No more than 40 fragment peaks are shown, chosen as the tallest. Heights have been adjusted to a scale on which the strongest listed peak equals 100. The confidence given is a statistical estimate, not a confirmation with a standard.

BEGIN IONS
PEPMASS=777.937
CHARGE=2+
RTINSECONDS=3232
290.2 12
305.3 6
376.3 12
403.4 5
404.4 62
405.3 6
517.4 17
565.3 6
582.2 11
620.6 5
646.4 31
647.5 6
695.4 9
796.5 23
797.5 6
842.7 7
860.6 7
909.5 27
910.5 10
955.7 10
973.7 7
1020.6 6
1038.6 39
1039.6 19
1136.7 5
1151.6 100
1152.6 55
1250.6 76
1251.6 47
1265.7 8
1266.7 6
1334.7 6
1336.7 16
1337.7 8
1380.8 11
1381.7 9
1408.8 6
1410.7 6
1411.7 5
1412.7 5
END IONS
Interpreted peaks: 290.2 (y2 +DR) | 582.2 (y4 +YE) | 695.4 (y5 +I) | 796.5 (y6 +T) | 909.5 (y7 +I) | 1038.6 (y8 +E) | 1151.6 (y9 +I) | 404.4 (b1 +(itraq8)-V) | 517.4 (b2 +I) | 646.4 (b3 +E) | 860.6 (b5 +IT) | 973.7 (b6 +I) | 1136.7 (b7 +Y) | 1265.7 (b8 +E) | 1380.8 (b9 +D) | 565.3 (y4-NH3) | 1020.6 (y8-H2O) | 842.7 (b5-H2O) | 955.7 (b6-H2O) | 376.3 (a1) | 405.3 (b1 M+1) | 647.5 (b3 M+1) | 797.5 (y6 M+1) | 910.5 (y7 M+1) | 1039.6 (y8 M+1) | 1152.6 (y9 M+1) | 1266.7 (b8 M+1) | 1381.7 (b9 M+1)
What it could be: {"(itraq8)-VIEITIYEDR": "99%"}
Modifications: an iTRAQ 8-plex tag on the N-terminus; Bonds covered: 9 of 9; Protein match: Golgin subfamily A member 7 (Golga7, Q6AYQ1); Protein positions: 122-131

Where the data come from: Sample organism: Rattus rattus. Sample details: material: INS-1E insulinoma cells; strain: INS-1E. The digest was prepared with trypsin. MS2 spectra: CID, acquired on LTQ Orbitrap Velos. The fragment scans are low resolution (about ±0.5 m/z).